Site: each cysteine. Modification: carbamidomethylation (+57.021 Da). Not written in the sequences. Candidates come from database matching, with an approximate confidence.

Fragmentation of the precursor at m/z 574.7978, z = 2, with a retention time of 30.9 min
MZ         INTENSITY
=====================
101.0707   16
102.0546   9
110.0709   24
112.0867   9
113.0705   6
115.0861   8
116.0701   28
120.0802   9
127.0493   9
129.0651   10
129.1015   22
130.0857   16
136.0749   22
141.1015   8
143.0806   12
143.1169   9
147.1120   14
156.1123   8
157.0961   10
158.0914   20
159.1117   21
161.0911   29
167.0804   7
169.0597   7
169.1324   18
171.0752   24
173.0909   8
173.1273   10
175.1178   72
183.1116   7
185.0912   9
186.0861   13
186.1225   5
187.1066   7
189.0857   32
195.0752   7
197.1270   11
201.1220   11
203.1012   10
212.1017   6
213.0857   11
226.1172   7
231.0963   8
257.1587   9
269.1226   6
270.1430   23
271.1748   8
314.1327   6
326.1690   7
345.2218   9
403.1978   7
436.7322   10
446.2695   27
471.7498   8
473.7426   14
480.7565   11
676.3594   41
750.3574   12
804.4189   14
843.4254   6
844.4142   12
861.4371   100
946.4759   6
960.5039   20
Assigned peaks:
- 101.0707: imm. Q
- 102.0546: imm. E
- 112.0867: imm. R-NH3
- 129.1015: int. VG-CO
- 157.0961: int. VG
- 158.0914: y1-NH3
- 159.1117: int. SV-CO
- 161.0911: a2
- 171.0752: b2-H2O
- 173.0909: int. TA
- 175.1178: y1
- 186.0861: int. GQ
- 187.1066: int. SV
- 189.0857: b2
- 203.1012: int. TE-CO
- 213.0857: int. TE-H2O
- 231.0963: int. TE
- 257.1587: y2-NH3
- 270.1430: b3-H2O
- 345.2218: y3
- 446.2695: y4
- 471.7498: y9-H2O++
- 480.7565: y9++
- 676.3594: y6
- 804.4189: y7
- 843.4254: y8-H2O
- 844.4142: y8-NH3
- 861.4371: y8
- 960.5039: y9
Suggested sequence: TSVGQTETAVR
Confidence in the match: firm
Monoisotopic mass: 1147.5833 Da | Intensity explained: 62%

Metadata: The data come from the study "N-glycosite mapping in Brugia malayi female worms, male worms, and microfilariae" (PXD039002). Derived from Brugia malayi. Recorded for this sample: material: microfilariae; time: microfilariae; treatment: PNGase F deglycosylation in 18O water; extract: total tryptic peptides (no enrichment). Cleaved with trypsin. Instrument: Q Exactive, HCD.